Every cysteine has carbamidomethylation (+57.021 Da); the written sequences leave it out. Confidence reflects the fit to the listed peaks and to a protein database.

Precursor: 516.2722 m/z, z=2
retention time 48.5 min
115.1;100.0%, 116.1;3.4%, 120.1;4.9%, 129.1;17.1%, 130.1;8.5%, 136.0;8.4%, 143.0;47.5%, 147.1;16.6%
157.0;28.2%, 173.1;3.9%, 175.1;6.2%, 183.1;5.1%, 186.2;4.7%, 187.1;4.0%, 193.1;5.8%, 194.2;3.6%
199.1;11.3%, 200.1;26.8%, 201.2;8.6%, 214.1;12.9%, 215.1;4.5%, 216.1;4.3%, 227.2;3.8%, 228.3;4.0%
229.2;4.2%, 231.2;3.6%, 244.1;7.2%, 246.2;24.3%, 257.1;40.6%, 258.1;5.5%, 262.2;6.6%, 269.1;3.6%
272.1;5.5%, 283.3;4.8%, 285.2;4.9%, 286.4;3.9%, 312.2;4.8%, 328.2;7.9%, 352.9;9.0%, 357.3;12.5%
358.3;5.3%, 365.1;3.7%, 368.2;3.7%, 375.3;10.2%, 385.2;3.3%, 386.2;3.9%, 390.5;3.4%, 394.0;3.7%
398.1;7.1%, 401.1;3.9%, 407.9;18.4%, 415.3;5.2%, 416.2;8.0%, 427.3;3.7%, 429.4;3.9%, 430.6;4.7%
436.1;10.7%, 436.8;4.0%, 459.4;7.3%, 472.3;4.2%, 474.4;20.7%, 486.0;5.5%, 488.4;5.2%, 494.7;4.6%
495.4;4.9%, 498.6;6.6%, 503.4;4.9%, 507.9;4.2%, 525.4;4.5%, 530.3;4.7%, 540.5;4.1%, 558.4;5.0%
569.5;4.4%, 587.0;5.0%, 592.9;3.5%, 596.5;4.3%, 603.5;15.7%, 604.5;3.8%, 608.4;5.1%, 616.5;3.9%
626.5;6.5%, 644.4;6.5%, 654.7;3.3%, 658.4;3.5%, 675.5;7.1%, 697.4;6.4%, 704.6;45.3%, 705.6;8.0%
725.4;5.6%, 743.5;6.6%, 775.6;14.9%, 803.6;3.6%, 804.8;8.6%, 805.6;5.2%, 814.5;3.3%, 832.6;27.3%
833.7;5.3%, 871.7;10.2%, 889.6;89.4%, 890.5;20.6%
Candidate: (+43.01)-VGGATEVEVK, probability 90%
Molecular formula: C43H74N12O17
Theoretical neutral mass: 1030.5295 Da
Precursor mass error: +0.3 ppm
Intensity explained: 57%
Backbone bonds with an ion: 9 of 9
Stretches of unproven order: none
Ions assigned:
147.1	y1
246.2	y2
375.3	y3
474.4	y4
603.5	y5
704.6	y6
352.9	y6++
775.6	y7
832.6	y8
889.6	y9
143.0	b1
200.1	b2
257.1	b3
328.2	b4
429.4	b5
558.4	b6
129.1	y1-H2O
228.3	y2-H2O
357.3	y3-H2O
814.5	y8-H2O
115.1	a1
604.5	y5 isotope
705.6	y6 isotope
833.7	y8 isotope
890.5	y9 isotope

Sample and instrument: Species: Methylorubrum extorquens PA1. Experimental condition: strain: PA1; material: bacterial cells. Protease: trypsin. Instrument: Orbitrap Fusion, HCD. Fragments were measured at unit resolution, so match them within 0.5 m/z.